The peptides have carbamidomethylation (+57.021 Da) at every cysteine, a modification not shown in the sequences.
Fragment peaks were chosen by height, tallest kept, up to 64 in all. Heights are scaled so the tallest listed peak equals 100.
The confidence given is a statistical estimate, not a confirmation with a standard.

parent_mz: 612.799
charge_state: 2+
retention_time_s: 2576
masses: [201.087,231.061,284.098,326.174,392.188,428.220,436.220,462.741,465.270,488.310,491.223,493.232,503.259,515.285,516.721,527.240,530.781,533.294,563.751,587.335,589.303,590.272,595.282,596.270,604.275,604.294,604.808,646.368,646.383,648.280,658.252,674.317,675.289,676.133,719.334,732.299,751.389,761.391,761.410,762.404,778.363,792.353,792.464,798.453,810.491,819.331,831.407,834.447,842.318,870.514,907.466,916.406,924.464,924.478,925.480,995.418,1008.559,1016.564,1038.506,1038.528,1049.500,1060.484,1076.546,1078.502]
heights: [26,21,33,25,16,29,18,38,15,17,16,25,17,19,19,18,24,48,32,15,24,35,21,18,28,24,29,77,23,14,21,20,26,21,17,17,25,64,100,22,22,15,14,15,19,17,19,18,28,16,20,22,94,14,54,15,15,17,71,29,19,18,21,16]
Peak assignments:
mz,ion
533.29,y5
646.38,y6 +L
761.41,y7 +D
924.46,y8 +Y
462.74,y8^2+
1038.51,y9 +N
1078.50,b9
515.29,y5-H2O
907.47,y8-NH3
284.10,b2-NH3
675.29,b5-NH3
732.30,b6-NH3
819.33,b7-NH3
1060.48,b9-H2O
604.29,prec-NH3^2+
Best hit: WNYDLGSIEK, 0.99
Formula: C56H81N13O18
Species: Candidatus Lokiarchaeum
Observed mass: 1223.583 Da

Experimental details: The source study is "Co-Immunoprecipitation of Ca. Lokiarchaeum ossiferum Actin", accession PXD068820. Sample origin: Candidatus Lokiarchaeum ossiferum. Experimental condition: material: formaldehyde-crosslinked cell lysate; treatment: anti-Lokiactin antibody pull-down; extract: immunoprecipitation, on-bead digest. The protease used was trypsin. Tandem mass spectra were obtained on timsTOF HT.